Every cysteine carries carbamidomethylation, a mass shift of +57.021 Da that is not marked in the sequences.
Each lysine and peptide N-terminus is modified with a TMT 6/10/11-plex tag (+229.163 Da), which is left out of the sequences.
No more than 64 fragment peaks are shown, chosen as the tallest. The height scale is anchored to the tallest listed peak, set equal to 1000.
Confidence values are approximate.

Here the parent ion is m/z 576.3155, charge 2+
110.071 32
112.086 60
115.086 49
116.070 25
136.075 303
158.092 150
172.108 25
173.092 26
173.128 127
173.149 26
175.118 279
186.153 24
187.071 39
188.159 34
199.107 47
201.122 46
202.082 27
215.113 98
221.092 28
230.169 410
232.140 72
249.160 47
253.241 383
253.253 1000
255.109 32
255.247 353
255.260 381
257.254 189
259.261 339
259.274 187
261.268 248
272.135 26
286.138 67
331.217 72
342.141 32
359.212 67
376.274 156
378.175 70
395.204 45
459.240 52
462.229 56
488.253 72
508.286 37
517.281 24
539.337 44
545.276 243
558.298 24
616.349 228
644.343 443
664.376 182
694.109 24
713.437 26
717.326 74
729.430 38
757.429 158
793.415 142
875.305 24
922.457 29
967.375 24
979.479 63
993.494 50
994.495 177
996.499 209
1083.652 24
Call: EEGVLYGR, 99%
PTMs: only the fixed ones; Formula: C48[13C]4H83N12[15N]O16; Theoretical neutral mass: 1150.6185 Da; Share of listed intensity explained: 40%; Bond coverage: 7 of 7; Source protein: DNA replication licensing factor MCM2 (MGAL_10B053818, A0A8B6EC17); Observed mass: 1150.616 Da; Stretches of unproven order: none
Ion assignments: 112.086 [immonium R-NH3], 136.075 [immonium Y], 158.092 [y1-NH3], 175.118 [y1], 215.113 [y2-NH3], 230.169 [tag ion], 232.140 [y2], 286.138 [EGV internal], 331.217 [a1], 359.212 [b1], 378.175 [y3-NH3], 395.204 [y3], 488.253 [b2], 508.286 [y4], 517.281 [a3], 545.276 [b3], 616.349 [a4], 644.343 [b4], 664.376 [y6], 729.430 [a5], 757.429 [b5], 793.415 [y7]

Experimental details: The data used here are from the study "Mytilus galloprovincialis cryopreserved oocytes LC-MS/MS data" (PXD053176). Biological source: Mytilus galloprovincialis. enzyme=trypsin. The mass spectrometer used for acquisition was LTQ Orbitrap Elite.